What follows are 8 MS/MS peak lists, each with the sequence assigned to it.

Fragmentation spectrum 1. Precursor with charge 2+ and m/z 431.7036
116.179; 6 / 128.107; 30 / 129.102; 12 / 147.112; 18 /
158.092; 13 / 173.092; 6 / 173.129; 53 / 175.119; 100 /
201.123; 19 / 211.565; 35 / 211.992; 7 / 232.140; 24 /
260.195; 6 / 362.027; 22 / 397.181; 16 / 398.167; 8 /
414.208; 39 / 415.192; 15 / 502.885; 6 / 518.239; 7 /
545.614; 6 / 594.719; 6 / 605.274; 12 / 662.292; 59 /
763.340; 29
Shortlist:
1) VTGSGNN[Deamidated]GR | 90%
2) VTGSGN[Deamidated]NGR | 5%
Chemical formula: C32H55N13O15; Protein match: Dihydrolipoyllysine-residue acetyltransferase component of pyruvate dehydrogenase complex (pdhC, P21883); Taxon: Bacillus subtilis
Explained peaks (top candidate): 175.119 (y1), 232.140 (y2), 518.239 (y5), 605.274 (y6), 662.292 (y7), 763.340 (y8), 201.123 (b2), 158.092 (y1-17), 173.129 (a2)

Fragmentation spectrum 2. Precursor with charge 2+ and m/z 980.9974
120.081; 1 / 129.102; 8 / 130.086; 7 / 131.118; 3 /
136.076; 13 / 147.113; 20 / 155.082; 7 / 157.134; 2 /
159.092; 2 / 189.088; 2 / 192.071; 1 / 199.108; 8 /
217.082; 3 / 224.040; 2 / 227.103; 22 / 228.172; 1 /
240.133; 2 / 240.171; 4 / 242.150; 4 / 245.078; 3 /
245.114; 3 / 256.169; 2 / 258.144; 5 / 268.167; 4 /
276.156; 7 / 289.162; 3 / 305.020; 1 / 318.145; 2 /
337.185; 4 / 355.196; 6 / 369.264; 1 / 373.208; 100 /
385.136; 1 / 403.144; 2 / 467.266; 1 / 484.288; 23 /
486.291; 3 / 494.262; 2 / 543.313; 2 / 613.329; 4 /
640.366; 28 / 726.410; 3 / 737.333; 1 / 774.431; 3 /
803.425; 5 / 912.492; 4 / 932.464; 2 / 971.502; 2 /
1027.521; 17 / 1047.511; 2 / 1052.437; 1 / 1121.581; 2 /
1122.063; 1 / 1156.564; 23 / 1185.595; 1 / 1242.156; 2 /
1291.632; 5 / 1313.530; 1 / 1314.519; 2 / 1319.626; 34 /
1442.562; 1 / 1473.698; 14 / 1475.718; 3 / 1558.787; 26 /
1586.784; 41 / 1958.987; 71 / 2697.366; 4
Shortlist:
1) RVLDELWDEYPGLPEK picked at isotope +2 | 99%
Chemical formula: C90H135N21O28; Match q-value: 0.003; Protein match: Putative ATP-binding protein YdiF (ydiF, O05519); Taxon: Bacillus subtilis
Explained peaks: 147.113 (y1), 276.156 (y2), 373.208 (y3), 486.291 (y4), 543.313 (y5), 640.366 (y6), 803.425 (y7), 932.464 (y8), 1475.718 (y12), 369.264 (b3), 484.288 (b4), 613.329 (b5), 726.410 (b6), 912.492 (b7), 1027.521 (b8), 1156.564 (b9), 1319.626 (b10), 1473.698 (b12), 1586.784 (b13), 129.102 (y1-18), 130.086 (y1-17), 258.144 (y2-18), 355.196 (y3-18), 1291.632 (a10), 1558.787 (a13), 1958.987 (prec), 155.082 (internal PG), 199.108 (internal PE-28), 217.082 (internal DE-28), 227.103 (internal PE), 245.078 (internal DE), 268.167 (internal PGL), 318.145 (internal YPG), 494.262 (internal PGLPE), 136.076 (imm. Y), 159.092 (imm. W)

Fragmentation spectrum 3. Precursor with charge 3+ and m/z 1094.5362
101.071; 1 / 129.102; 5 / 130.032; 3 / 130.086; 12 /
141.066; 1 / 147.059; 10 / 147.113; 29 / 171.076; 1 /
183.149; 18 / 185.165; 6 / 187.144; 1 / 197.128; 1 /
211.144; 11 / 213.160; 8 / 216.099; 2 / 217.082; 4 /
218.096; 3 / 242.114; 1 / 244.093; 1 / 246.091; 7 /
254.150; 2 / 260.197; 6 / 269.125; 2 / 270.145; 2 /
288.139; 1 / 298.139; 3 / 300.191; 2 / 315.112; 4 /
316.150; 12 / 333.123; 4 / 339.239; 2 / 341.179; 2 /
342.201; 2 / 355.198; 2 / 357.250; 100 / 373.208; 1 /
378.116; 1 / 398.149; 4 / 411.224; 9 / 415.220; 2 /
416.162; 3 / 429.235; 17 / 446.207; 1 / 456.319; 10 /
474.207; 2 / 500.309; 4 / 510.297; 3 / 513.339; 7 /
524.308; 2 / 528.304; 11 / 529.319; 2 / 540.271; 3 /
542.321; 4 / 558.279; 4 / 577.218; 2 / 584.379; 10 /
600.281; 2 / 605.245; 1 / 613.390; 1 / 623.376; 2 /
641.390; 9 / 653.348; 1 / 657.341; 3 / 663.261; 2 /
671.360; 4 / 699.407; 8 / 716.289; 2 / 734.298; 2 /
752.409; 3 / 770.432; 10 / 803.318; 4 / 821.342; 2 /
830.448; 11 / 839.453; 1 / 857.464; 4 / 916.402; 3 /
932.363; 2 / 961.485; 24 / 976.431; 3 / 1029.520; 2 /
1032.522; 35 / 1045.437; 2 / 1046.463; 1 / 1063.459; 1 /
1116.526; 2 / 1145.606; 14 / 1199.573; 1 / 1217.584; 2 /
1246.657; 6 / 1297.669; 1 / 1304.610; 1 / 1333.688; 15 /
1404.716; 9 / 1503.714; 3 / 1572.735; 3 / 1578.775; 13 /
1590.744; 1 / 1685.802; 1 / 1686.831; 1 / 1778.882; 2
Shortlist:
1) LVSEVLESN[+0.9840]GSTSQASIC[+71.0371]ASTLAMMDAGVPIK | 85%
Protein match: Polyribonucleotide nucleotidyltransferase (pnp, P50849); Taxon: Bacillus subtilis
Explained peaks: 147.113 (y1), 260.197 (y2), 357.250 (y3), 456.319 (y4), 513.339 (y5), 584.379 (y6), 699.407 (y7), 830.448 (y8), 961.485 (y9), 1032.522 (y10), 1145.606 (y11), 1246.657 (y12), 1333.688 (y13), 1404.716 (y14), 1578.775 (y15), 1778.882 (y17), 213.160 (b2), 300.191 (b3), 429.235 (b4), 528.304 (b5), 641.390 (b6), 770.432 (b7), 857.464 (b8), 1029.520 (b10), 1116.526 (b11), 1217.584 (b12), 1304.610 (b13), 1503.714 (b15), 1590.744 (b16), 129.102 (y1-18), 130.086 (y1-17), 339.239 (y3-18), 411.224 (b4-18), 510.297 (b5-18), 623.376 (b6-18), 752.409 (b7-18), 839.453 (b8-18), 1199.573 (b12-18), 1572.735 (b16-18), 1685.802 (b17-18), 1686.831 (b17-17), 185.165 (a2), 500.309 (a5), 613.390 (a6), 183.149 (internal PI-28), 197.128 (internal VP), 211.144 (internal PI), 216.099 (internal SQ), 217.082 (internal SE), 218.096 (internal C[+71.0371]A-28), 244.093 (internal DAG), 246.091 (internal C[+71.0371]A), 254.150 (internal GVP), 288.139 (internal IC[+71.0371]), 298.139 (internal VSE-18), 315.112 (internal C[+71.0371]AS-18), 316.150 (internal VSE), 333.123 (internal C[+71.0371]AS), 342.201 (internal EVL), 373.208 (internal ASTL), 378.116 (internal MMD), 415.220 (internal VSEV), 446.207 (internal ASIC[+71.0371]), 101.071 (imm. Q)

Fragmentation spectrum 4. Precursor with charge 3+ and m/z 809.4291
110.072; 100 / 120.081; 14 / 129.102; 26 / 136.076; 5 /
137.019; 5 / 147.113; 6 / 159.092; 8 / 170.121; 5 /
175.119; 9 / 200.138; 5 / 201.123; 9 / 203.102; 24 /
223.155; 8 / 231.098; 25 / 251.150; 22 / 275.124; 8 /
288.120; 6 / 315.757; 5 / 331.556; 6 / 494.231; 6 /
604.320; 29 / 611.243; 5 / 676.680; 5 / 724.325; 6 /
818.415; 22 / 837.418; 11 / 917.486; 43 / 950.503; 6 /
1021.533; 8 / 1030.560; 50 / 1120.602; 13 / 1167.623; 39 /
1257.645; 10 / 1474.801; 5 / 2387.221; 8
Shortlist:
1) TEAGDHLLIAVHHLVVDGVSWR picked at isotope +2 | 99%
Chemical formula: C109H170N32O31; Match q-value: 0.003; Protein match: Surfactin synthase subunit 2 (srfAB, Q04747); Taxon: Bacillus subtilis
Explained peaks: 175.119 (y1), 604.320 (y5), 818.415 (y7), 917.486 (y8), 1030.560 (y9), 1167.623 (y10), 1474.801 (y13), 231.098 (b2), 611.243 (b6), 724.325 (b7), 837.418 (b8), 950.503 (b9), 1021.533 (b10), 1120.602 (b11), 1257.645 (b12), 203.102 (a2), 223.155 (internal HL-28), 251.150 (internal HL), 275.124 (internal HH), 110.072 (imm. H), 159.092 (imm. W)

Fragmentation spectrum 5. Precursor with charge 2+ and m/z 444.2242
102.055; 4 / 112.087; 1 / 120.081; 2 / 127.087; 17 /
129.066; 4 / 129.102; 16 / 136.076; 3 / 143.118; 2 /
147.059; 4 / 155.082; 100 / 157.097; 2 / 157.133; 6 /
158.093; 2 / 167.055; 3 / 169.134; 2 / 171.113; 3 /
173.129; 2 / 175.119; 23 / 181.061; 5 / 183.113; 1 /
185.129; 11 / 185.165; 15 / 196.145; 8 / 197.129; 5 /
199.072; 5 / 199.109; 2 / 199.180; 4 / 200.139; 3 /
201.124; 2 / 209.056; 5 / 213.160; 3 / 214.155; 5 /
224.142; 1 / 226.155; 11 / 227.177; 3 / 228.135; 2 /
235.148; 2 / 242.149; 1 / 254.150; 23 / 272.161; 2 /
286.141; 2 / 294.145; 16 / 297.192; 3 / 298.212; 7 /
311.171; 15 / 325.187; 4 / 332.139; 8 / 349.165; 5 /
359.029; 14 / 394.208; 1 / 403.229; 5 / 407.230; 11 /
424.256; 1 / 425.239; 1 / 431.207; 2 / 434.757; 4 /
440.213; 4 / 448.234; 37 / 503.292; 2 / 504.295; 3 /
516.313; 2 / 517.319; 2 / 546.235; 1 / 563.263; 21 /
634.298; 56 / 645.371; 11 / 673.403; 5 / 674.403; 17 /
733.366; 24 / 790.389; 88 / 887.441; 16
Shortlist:
1) PGVADVC[+71.0371]R | 90%
Protein match: NAD-dependent malic enzyme 1 (mleA, P54572); Taxon: Bacillus subtilis
Explained peaks: 175.119 (y1), 349.165 (y2), 448.234 (y3), 563.263 (y4), 634.298 (y5), 733.366 (y6), 790.389 (y7), 155.082 (b2), 254.150 (b3), 325.187 (b4), 440.213 (b5), 158.093 (y1-17), 332.139 (y2-17), 431.207 (y3-17), 546.235 (y4-17), 127.087 (a2), 226.155 (a3), 297.192 (a4), 887.441 (prec), 129.102 (internal GV-28), 143.118 (internal VA-28), 157.097 (internal GV), 171.113 (internal VA), 228.135 (internal GVA), 286.141 (internal VAD), 112.087 (imm. R-17)

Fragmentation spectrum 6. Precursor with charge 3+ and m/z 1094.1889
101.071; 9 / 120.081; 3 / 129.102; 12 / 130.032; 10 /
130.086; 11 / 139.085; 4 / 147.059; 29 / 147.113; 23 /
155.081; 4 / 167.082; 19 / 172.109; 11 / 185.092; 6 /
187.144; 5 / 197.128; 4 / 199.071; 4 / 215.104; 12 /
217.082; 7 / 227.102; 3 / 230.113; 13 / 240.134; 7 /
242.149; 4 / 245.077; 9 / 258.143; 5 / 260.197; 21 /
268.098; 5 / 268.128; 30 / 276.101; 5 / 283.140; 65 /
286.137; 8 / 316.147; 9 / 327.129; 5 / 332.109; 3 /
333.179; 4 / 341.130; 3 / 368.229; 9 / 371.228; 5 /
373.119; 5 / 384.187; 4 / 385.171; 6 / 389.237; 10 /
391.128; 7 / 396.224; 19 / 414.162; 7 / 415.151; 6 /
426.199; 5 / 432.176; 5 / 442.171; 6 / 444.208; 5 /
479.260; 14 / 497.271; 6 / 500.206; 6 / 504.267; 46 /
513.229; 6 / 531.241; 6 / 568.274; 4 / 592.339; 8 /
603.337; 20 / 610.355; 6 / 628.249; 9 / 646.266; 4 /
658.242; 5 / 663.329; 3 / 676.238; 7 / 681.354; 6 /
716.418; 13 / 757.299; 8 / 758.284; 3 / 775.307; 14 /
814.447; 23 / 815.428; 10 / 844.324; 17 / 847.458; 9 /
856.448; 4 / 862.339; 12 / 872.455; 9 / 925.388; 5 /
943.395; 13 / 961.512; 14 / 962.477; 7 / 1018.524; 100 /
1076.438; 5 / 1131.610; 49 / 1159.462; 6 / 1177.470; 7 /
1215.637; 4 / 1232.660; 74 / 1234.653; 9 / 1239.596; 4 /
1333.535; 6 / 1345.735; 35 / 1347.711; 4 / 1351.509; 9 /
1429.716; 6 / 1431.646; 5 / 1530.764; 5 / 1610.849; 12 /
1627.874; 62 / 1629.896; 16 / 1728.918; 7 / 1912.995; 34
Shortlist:
1) VDTQSDESVDTC[+71.0371]P[+15.9949]STPGQLTLGNMLVDELK picked at isotope +1 | 90%
Protein match: Peptidase T (pepT, P55179); Taxon: Bacillus subtilis
Explained peaks: 147.113 (y1), 260.197 (y2), 389.237 (y3), 504.267 (y4), 603.337 (y5), 716.418 (y6), 847.458 (y7), 961.512 (y8), 1018.524 (y9), 1131.610 (y10), 1232.660 (y11), 1345.735 (y12), 1627.874 (y15), 814.447 (y15(2+)), 1728.918 (y16), 215.104 (b2), 316.147 (b3), 444.208 (b4), 531.241 (b5), 646.266 (b6), 775.307 (b7), 862.339 (b8), 1076.438 (b10), 1177.470 (b11), 1351.509 (b12), 129.102 (y1-18), 130.086 (y1-17), 371.228 (y3-18), 1215.637 (y11-17), 1610.849 (y15-17), 856.448 (y16-17(2+)), 426.199 (b4-18), 513.229 (b5-18), 628.249 (b6-18), 757.299 (b7-18), 758.284 (b7-17), 844.324 (b8-18), 943.395 (b9-18), 1159.462 (b11-18), 1333.535 (b12-18), 155.081 (internal PG), 199.071 (internal DT-18), 217.082 (internal DT), 230.113 (internal TQ), 242.149 (internal QL), 245.077 (internal DE), 268.128 (internal STP-18), 276.101 (internal TC[+71.0371]), 283.140 (internal PGQ), 286.137 (internal STP), 332.109 (internal SDE), 373.119 (internal DTC[+71.0371]-18), 384.187 (internal TPGQ), 391.128 (internal DTC[+71.0371]), 396.224 (internal PGQL), 497.271 (internal PGQLT), 610.355 (internal PGQLTL), 101.071 (imm. Q)

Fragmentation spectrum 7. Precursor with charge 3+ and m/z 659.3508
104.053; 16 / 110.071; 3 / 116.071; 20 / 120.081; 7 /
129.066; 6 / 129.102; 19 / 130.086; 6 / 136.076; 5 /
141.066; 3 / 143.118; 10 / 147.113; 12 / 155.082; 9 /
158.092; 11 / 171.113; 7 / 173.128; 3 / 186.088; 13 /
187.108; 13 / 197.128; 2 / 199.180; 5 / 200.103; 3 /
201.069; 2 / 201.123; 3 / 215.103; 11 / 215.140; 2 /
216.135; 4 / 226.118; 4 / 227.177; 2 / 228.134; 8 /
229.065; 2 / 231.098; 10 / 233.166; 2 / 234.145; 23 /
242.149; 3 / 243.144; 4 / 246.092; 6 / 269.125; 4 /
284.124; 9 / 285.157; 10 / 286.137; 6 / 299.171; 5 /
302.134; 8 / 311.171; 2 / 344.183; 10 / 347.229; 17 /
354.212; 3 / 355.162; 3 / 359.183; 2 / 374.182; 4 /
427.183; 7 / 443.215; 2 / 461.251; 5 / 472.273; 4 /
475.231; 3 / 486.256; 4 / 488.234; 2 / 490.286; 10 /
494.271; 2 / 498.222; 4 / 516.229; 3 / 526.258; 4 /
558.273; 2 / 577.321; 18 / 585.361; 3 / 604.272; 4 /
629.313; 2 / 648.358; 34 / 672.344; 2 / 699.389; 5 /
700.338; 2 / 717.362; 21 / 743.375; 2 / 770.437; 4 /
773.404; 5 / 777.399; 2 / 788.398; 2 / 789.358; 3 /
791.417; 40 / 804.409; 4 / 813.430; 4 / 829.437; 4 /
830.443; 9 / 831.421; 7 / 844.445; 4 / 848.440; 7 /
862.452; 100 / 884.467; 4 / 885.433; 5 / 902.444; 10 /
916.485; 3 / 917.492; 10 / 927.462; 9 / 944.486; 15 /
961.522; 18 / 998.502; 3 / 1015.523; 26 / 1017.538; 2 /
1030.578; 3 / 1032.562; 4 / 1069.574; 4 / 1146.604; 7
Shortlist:
1) MNKTELINAVAE[Methyl]ASE[Methyl]LSK | 90%
Chemical formula: C84H146N22O30S; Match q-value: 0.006; Protein match: DNA-binding protein HU 1 (hbs, P08821); Taxon: Bacillus subtilis
Explained peaks: 147.113 (y1), 234.145 (y2), 347.229 (y3), 490.286 (y4), 577.321 (y5), 648.358 (y6), 791.417 (y7), 862.452 (y8), 961.522 (y9), 1032.562 (y10), 1146.604 (y11), 246.092 (b2), 374.182 (b3), 475.231 (b4), 604.272 (b5), 717.362 (b6), 359.183 (b6(2+)), 830.443 (b7), 944.486 (b8), 1015.523 (b9), 129.102 (y1-18), 130.086 (y1-17), 216.135 (y2-18), 472.273 (y4-18), 773.404 (y7-18), 844.445 (y8-18), 229.065 (b2-17), 700.338 (b6-17), 927.462 (b8-17), 998.502 (b9-17), 143.118 (internal AV-28), 158.092 (internal NA-28), 171.113 (internal AV), 173.128 (internal LS-28), 186.088 (internal NA), 187.108 (internal AE[Methyl]-28), 199.180 (internal LI-28), 201.123 (internal LS), 215.103 (internal AE[Methyl]), 227.177 (internal LI), 228.134 (internal IN), 231.098 (internal TE), 242.149 (internal AVA), 243.144 (internal NK), 284.124 (internal E[Methyl]AS-18), 285.157 (internal NAV), 299.171 (internal INA), 302.134 (internal E[Methyl]AS), 344.183 (internal TEL), 104.053 (imm. M)

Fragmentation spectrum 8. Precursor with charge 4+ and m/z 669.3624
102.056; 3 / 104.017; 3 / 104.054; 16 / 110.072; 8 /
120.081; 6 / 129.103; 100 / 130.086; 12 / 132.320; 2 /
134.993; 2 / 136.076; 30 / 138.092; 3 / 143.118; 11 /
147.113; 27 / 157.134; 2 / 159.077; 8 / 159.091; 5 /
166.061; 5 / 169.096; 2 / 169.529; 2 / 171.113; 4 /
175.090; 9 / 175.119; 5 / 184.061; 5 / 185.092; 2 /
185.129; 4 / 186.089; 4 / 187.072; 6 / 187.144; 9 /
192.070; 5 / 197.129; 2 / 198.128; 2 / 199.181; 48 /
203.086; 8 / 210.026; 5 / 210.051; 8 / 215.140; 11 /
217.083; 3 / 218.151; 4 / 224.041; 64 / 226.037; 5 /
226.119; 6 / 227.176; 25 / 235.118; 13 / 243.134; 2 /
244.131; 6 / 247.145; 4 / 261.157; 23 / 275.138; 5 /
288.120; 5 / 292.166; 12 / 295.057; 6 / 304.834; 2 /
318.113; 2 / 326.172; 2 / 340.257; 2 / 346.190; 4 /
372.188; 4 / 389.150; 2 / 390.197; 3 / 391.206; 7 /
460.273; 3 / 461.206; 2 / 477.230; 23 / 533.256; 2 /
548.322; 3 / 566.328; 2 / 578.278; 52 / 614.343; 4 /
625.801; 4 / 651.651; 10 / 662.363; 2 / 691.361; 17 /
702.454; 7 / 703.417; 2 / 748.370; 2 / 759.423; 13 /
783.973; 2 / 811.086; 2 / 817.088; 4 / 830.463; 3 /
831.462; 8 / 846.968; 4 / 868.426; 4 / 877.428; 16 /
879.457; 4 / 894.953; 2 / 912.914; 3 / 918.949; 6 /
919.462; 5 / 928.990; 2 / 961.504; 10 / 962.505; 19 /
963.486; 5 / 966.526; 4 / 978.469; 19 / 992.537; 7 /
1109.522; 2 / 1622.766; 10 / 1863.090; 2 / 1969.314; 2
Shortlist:
1) IILKKYKPHGVC[+71.0371]LMTGEITSENK picked at isotope +1 | 90%
Protein match: Putative transition state regulator Abh (abh, P39758); Taxon: Bacillus subtilis
Explained peaks: 147.113 (y1), 261.157 (y2), 390.197 (y3), 477.230 (y4), 578.278 (y5), 691.361 (y6), 346.190 (y6(2+)), 877.428 (y8), 978.469 (y9), 1109.522 (y10), 748.370 (y13(2+)), 227.176 (b2), 340.257 (b3), 129.103 (y1-18), 130.086 (y1-17), 244.131 (y2-17), 372.188 (y3-18), 199.181 (a2), 288.120 (internal TGE), 102.056 (imm. E), 104.054 (imm. M), 110.072 (imm. H), 136.076 (imm. Y)

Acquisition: The sample was sourced from Bacillus subtilis subsp. subtilis str. 168. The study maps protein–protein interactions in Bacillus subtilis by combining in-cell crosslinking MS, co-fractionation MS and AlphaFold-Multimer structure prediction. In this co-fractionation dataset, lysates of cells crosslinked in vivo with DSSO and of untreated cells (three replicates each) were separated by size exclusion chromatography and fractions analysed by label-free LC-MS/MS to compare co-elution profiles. Protease: trypsin. MS used: Q Exactive.